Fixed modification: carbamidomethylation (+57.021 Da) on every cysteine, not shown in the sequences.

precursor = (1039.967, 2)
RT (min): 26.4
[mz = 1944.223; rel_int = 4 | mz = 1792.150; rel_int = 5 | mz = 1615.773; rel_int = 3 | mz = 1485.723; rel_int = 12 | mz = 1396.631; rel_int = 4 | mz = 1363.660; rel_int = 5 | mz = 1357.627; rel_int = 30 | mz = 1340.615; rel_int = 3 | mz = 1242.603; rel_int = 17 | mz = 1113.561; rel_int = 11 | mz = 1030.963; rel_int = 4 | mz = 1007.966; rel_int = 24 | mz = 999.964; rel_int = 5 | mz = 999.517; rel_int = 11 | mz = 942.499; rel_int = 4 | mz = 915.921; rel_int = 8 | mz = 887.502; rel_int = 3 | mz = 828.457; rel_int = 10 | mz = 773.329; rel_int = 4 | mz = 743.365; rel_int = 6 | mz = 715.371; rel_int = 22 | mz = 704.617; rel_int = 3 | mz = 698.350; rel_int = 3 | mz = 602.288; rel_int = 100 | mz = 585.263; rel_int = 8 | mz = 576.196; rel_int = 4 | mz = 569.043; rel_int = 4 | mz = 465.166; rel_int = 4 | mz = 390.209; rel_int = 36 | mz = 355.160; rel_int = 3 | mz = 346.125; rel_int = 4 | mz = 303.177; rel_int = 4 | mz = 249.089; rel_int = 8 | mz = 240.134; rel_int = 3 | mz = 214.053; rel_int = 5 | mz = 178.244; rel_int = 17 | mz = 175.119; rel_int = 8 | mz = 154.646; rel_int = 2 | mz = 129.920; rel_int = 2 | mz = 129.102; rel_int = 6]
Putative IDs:
#1 TM[+15.9949]TDEKDENGNLLPDSQR | 99%
Modifications: oxidation on M2; Explained intensity: 82%; Backbone bonds with an ion: 14 of 17; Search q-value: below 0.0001; Protein: Sugar transferase (CTM58_02940, A0A2M8TT94); Location: 63-80; Taxon: Prevotella intermedia; Order not shown by the fragments: T1-M2, T3-D4, P14-D15
Labelled peaks: 602.288 -> y(5), 390.209 -> y(3), 1357.627 -> y(12), 1007.966 -> precursor-CH4SO²⁺, 715.371 -> y(6), 1242.603 -> y(11), 1485.723 -> y(13), 1113.561 -> y(10), 999.517 -> y(9), 828.457 -> y(7), 585.263 -> y(5)-NH3, 249.089 -> b(2), 915.921 -> y(16)²⁺, 175.119 -> y(1), 743.365 -> y(13)²⁺, 773.329 -> b(7)-CH4SO, 346.125 -> int TDE, 303.177 -> y(2), 1030.963 -> precursor-H2O²⁺, 576.196 -> b(5)-H2O, 942.499 -> y(8), 465.166 -> b(4), 698.350 -> y(6)-NH3, 1340.615 -> y(12)-NH3

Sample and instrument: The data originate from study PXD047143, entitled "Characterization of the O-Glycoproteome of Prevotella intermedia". The material is from Prevotella intermedia ATCC 25611 = DSM 20706. The sample: strain: ATCC 25611. The protease here was trypsin. Acquisition instrument: Orbitrap Fusion Lumos.